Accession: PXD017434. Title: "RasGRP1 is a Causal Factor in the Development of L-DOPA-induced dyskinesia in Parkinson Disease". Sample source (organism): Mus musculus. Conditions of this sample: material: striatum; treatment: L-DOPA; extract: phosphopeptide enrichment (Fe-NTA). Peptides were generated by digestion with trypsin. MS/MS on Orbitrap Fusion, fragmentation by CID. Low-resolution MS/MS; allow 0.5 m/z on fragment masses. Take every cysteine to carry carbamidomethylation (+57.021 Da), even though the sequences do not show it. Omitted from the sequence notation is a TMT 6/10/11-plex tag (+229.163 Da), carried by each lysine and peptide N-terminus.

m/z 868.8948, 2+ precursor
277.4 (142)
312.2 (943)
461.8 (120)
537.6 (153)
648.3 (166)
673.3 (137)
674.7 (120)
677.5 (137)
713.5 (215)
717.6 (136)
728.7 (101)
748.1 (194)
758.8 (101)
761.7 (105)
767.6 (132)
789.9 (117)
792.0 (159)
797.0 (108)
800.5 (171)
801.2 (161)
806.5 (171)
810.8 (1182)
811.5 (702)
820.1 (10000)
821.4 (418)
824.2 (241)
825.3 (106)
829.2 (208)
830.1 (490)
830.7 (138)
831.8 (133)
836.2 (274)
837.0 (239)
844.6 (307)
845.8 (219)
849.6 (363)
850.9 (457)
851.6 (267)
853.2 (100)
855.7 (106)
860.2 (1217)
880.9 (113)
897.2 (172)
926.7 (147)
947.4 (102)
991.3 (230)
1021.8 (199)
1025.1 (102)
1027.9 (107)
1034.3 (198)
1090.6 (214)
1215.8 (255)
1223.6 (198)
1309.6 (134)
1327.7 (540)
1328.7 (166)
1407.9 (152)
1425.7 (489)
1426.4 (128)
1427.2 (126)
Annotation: 312.2: y2 +HR; 1090.6: y9; 1425.7: b10; 849.6: b6-H3PO4; 1327.7: b10-H3PO4; 820.1: p-H3PO4++; 860.2: p-H2O++; 1328.7: b10-H3PO4 M+1
Best match: YS[+79.9663]SVSNIYSDHR (confidence 55%); or YSS[+79.9663]VSNIYSDHR (confidence 40%)
Protein match: Protein bassoon (Bsn, O88737)
Precursor neutral mass: 1735.775 Da